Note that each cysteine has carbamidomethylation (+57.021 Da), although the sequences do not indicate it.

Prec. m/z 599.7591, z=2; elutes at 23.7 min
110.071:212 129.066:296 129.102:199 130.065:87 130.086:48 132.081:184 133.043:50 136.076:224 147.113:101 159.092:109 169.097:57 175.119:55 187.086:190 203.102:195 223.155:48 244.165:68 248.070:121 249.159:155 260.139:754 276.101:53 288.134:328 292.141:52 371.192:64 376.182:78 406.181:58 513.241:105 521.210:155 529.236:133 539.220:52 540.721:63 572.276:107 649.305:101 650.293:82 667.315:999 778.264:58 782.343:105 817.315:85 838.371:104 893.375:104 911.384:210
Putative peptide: TWEDPGHNDK
Confidence: confident
Other possibilities: none
Modifications: none
Precursor mass error: -1.2 ppm
Explained intensity: 62%
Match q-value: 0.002
Species: Bos taurus
Termini: one end was not made by the enzyme
Residues whose order the peaks leave open: T1-W2, P5-G6, N8-D9
What each peak is:
m/z 110.071: immonium H
m/z 129.102: y1-H2O
m/z 130.086: y1-NH3
m/z 147.113: y1
m/z 159.092: immonium W
m/z 260.139: a2
m/z 288.134: b2
m/z 292.141: int(PGH)
m/z 376.182: y3
m/z 406.181: int(PGHN)
m/z 513.241: y4
m/z 521.210: int(PGHND)
m/z 540.721: y9-NH3^2
m/z 649.305: y6-H2O
m/z 650.293: y6-NH3
m/z 667.315: y6
m/z 782.343: y7
m/z 893.375: y8-H2O
m/z 911.384: y8

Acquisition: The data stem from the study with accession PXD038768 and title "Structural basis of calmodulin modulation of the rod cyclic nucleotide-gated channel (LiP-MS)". Sample: Bos taurus. Experimental condition: material: rod outer segment membranes. Enzyme: trypsin. Fragment spectra were generated by HCD and measured on Orbitrap Exploris 480.